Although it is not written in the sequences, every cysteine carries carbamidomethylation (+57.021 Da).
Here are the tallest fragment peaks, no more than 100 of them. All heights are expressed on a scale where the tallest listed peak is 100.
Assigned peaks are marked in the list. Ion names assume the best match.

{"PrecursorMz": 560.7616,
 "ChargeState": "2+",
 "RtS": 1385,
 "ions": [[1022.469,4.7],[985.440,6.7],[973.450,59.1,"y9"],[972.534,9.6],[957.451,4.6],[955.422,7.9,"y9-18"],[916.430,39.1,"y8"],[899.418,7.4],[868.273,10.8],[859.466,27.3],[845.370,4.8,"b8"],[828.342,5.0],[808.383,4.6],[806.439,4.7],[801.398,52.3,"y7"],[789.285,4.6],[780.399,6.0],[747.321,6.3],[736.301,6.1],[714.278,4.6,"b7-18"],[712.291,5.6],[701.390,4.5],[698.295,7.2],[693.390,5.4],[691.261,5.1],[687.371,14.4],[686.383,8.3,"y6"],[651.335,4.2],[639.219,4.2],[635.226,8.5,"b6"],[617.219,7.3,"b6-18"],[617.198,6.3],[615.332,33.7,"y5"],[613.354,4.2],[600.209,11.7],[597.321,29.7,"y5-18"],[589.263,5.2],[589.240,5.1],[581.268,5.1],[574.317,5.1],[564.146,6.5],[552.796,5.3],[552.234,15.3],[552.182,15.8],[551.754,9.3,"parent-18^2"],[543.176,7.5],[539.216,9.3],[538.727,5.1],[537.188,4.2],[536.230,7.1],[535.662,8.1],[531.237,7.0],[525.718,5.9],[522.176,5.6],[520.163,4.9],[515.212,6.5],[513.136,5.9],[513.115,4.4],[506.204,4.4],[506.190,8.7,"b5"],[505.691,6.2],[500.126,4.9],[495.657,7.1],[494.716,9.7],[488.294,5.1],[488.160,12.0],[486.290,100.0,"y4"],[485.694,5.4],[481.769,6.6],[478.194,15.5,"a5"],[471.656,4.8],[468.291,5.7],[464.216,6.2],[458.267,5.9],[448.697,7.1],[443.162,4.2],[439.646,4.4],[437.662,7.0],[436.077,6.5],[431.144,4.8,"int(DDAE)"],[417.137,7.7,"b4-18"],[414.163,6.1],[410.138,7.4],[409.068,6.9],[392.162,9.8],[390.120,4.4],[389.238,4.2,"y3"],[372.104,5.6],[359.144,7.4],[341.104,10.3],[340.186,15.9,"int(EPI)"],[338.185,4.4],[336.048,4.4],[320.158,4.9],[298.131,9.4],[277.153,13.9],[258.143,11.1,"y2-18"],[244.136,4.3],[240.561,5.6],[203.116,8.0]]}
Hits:
- FGDDAEPIEK (secure, 99%)
Calculated mass: 1119.5084 Da | Error: +0.2 ppm | Share of listed intensity explained: 44% | Backbone bonds with an ion: 8 of 9 | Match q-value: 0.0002 | Protein match: DNA polymerase III subunit alpha (dnaE1, B8GWS6) | Species: Caulobacter vibrioides | Precursor neutral mass: 1119.509 Da

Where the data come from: The biological source of the sample is Caulobacter vibrioides NA1000. Recorded for this sample: strain: NA1000; material: whole cells. The peptides come from proteins digested with trypsin. Data acquired on timsTOF Pro.